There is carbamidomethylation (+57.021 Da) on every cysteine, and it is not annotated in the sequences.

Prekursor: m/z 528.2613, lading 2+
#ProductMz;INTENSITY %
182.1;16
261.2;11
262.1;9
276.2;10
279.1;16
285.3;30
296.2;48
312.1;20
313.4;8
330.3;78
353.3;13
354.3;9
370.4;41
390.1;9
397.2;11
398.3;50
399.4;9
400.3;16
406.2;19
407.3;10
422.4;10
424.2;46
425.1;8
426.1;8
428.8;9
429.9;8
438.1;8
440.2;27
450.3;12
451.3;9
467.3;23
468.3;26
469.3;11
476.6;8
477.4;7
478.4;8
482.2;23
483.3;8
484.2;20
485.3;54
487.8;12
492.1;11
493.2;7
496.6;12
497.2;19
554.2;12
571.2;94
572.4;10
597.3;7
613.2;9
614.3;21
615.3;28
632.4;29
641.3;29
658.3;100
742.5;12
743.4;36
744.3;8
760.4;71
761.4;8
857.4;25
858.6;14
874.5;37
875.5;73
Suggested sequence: IGNLSFQNY
ID confidence: 0.99
Mods: none | Theoretical neutral mass: 1054.5084 Da | Mass error: -0.3 ppm | Observed mass: 1054.508 Da | Termini: one end was not made by the enzyme | Order not fixed by the main ion series: I1-N3
Fragment ions:
182.1 y1
279.1 y2-NH3
285.3 b3
296.2 y2
398.3 b4
399.4 b4 M+1
406.2 y3-H2O
424.2 y3
425.1 y3 M+1
467.3 b5-H2O
468.3 b5-NH3
485.3 b5
554.2 y4-NH3
571.2 y4
572.4 y4 M+1
614.3 b6-H2O
615.3 b6-NH3
632.4 b6
641.3 y5-NH3
658.3 y5
742.5 b7-H2O
743.4 b7-NH3
744.3 b7-NH3 M+1
760.4 b7
761.4 b7 M+1
857.4 b8-NH3
858.6 b8-NH3 M+1
874.5 b8

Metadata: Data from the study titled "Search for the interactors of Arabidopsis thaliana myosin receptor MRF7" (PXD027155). The sample was taken from Arabidopsis thaliana. Recorded for this sample: strain: Col-0; material: whole seedlings; genotype: overexpression of GFP-MRF7; treatment: GFP-Trap pull-down; time: 2 weeks; medium: half-strength MS agar; extract: GFP-Trap co-immunoprecipitate, in-gel trypsin digest. Proteolysis was carried out with trypsin. The measurements used LTQ Orbitrap Velos as the mass spectrometer and CID for fragmentation. Fragments were measured at unit resolution, so match them within 0.5 m/z.